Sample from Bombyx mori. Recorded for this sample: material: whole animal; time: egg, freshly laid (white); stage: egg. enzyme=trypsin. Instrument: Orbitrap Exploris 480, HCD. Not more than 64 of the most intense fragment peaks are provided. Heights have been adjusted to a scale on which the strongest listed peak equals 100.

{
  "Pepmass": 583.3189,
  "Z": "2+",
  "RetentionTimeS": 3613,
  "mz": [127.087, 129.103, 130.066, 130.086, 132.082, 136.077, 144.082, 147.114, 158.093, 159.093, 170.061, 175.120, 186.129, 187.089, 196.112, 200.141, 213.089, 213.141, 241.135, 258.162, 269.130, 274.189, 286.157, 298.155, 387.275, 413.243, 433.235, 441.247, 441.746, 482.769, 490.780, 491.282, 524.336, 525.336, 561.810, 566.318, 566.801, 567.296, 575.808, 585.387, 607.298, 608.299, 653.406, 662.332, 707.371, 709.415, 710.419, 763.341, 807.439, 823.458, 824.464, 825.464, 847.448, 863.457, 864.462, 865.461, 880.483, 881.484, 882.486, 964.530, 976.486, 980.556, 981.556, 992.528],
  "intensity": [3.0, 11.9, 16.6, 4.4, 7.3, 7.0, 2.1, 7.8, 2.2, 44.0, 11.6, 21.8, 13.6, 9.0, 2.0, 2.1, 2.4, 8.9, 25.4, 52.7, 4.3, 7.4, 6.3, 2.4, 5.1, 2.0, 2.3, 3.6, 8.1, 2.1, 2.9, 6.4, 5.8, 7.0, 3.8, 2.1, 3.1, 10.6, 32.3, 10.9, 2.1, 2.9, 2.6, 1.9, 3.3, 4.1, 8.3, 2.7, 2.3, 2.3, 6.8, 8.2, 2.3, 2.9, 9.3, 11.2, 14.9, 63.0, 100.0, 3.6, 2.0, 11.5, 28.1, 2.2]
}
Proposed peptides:
1. WVGNGQHIVR	near certain, 98%
Molecular formula: C52H80N18O13
Theoretical neutral mass: 1164.6152 Da
Error: +6.9 ppm
Matched intensity: 25%
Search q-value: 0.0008
Stretches of unproven order: W1-V2, G5-Q6
Assigned peaks: 158.093 y1-NH3 | 159.093 Imm-W | 175.120 y1 | 258.162 a2 | 274.189 y2 | 286.157 b2 | 387.275 y3 | 524.336 y4 | 709.415 y6 | 823.458 y7 | 863.457 y8-NH3 | 880.483 y8